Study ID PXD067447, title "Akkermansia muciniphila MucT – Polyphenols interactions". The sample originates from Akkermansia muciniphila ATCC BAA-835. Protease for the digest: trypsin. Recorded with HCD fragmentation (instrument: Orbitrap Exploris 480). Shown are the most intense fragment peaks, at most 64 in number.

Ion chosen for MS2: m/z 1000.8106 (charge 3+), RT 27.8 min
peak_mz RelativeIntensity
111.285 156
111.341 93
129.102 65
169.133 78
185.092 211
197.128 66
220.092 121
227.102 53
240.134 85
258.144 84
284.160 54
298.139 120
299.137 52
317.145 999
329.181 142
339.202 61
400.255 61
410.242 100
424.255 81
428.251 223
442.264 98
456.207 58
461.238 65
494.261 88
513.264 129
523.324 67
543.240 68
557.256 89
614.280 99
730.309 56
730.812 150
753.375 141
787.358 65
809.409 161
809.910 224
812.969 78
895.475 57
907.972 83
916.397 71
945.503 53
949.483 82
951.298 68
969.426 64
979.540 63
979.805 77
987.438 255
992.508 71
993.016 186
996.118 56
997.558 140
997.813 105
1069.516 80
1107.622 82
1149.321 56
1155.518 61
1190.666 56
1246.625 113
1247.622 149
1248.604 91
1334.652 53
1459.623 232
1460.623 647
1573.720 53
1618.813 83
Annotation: 220.092 -> y2, 240.134 -> int(APA), 284.160 -> int(PSV), 298.139 -> int(PEA), 299.137 -> y3-H2O, 317.145 -> y3, 456.207 -> int(PASAE), 494.261 -> int(PEAPV), 513.264 -> y5, 543.240 -> b6, 557.256 -> int(PASAET), 614.280 -> b7, 916.397 -> b10, 969.426 -> b11-H2O, 987.438 -> b11, 1069.516 -> y11, 1155.518 -> b13, 1247.622 -> y13-H2O, 1248.604 -> y13-NH3
Best hit: AAEAEAASSQAPAPSVPEAPVPASAETPVPSN, good, 90%
Matched intensity: 35%; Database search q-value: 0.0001; Protein match: Protein-export membrane protein SecG (Amuc_0746, B2UQ47); Protein positions: 128-159; Protein's organism: Akkermansia muciniphila; Precursor neutral mass: 2999.410 Da